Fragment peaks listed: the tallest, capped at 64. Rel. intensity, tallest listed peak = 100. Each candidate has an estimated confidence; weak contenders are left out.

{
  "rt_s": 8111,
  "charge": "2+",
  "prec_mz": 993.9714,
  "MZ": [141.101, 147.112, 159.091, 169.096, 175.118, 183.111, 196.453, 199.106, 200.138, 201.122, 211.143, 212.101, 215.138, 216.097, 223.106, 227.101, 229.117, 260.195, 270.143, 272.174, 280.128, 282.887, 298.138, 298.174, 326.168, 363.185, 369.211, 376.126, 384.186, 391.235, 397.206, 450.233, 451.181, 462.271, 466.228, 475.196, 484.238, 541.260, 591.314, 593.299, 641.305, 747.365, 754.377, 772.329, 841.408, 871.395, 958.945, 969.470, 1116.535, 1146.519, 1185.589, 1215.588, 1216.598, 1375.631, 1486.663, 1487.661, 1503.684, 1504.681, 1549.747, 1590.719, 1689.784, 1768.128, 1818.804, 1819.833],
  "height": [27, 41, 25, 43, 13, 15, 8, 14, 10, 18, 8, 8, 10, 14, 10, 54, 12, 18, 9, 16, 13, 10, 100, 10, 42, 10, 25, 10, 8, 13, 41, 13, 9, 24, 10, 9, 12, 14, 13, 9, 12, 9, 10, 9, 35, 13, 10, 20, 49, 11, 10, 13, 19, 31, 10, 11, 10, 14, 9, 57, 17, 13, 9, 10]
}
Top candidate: APEVSQC[+57.0215]VFQSYEAMLK
Chance of being right: 99%
Mods: carbamidomethylation on C7 | Bonds covered: 15 of 16 | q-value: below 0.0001 | Species: Sparus aurata | Stretches of unproven order: A1-P2
Fragment assignments:
- a2, 141.101
- y1, 147.112
- b2, 169.096
- internal-PE-28, 199.106
- internal-EV-28, 201.122
- internal-SQ, 216.097
- internal-PE, 227.101
- internal-EV, 229.117
- y2, 260.195
- a3, 270.143
- b3-18, 280.128
- b3, 298.138
- internal-PEV, 326.168
- a4, 369.211
- internal-SQC[+57.0215], 376.126
- y3, 391.235
- b4, 397.206
- internal-SYEA, 451.181
- y4, 462.271
- b5-18, 466.228
- internal-VSQC[+57.0215], 475.196
- b5, 484.238
- internal-PEVSQ, 541.260
- y5, 591.314
- y6, 754.377
- b7, 772.329
- y7, 841.408
- b8, 871.395
- y8, 969.470
- y9, 1116.535
- b10, 1146.519
- y11, 1375.631
- y12-17, 1486.663
- y12-17+i, 1487.661
- y12, 1503.684
- y12+i, 1504.681
- y13, 1590.719
- y14, 1689.784

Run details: The specimen is from Sparus aurata. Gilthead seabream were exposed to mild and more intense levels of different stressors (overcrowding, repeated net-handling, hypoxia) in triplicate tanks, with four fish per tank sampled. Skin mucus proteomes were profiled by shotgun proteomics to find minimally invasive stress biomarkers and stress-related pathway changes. Recorded for this sample: material: skin mucus; treatment: hypoxia. Protease used: trypsin. Measurements were performed with Q Exactive as the instrument.